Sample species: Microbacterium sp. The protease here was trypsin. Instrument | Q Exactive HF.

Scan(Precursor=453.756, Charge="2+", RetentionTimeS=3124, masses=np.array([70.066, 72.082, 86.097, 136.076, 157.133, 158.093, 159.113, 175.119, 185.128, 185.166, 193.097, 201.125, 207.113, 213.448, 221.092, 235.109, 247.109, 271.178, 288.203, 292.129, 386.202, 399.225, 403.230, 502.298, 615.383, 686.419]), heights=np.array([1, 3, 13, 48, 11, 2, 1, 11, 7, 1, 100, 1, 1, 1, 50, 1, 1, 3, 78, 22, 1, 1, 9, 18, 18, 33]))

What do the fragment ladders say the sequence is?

Taking the precursor at m/z 453.756 with its charge of 2+, we get a neutral mass of 905.497 Da.

y ions: C-terminus first, starting mass water plus a proton (19.018):
y1 175.119: +156.101 = R
y2 288.203: +113.084 = L/I
y3 403.230: +115.027 = D
y4 502.298: +99.068 = V
y5 615.383: +113.085 = L/I
y6 686.419: +71.036 = A
Interval from the last y ion to the full peptide (MH+): 220.09 = perhaps G + Y (order unknown)

b ions: N-terminus first, starting mass one proton (1.007):
b2 221.092: +220.085 = perhaps G + Y (order unknown)
b3 292.129: +71.037 = A

Putting the steps together: [gap 220.085]ALVDLR. This is not a full sequence. Read L as L or I.

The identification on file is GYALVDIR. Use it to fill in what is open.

GY weighs 220.085, for the gap of 220.085.
Total: 905.497 Da calculated, 905.497 Da from the precursor.

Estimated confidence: very high, 99%
Identified fragments: {"175.119": "y1 +R", "288.203": "y2 +I", "403.230": "y3 +D", "502.298": "y4 +V", "615.383": "y5 +L", "686.419": "y6 +A", "221.092": "b2 +GY", "292.129": "b3 +A", "158.093": "y1-NH3", "271.178": "y2-NH3", "386.202": "y3-NH3", "193.097": "a2", "157.133": "int AL-CO", "185.128": "int AL", "207.113": "int YA-CO", "235.109": "int YA", "399.225": "int ALVD", "72.082": "imm V", "86.097": "imm L/I", "136.076": "imm Y"}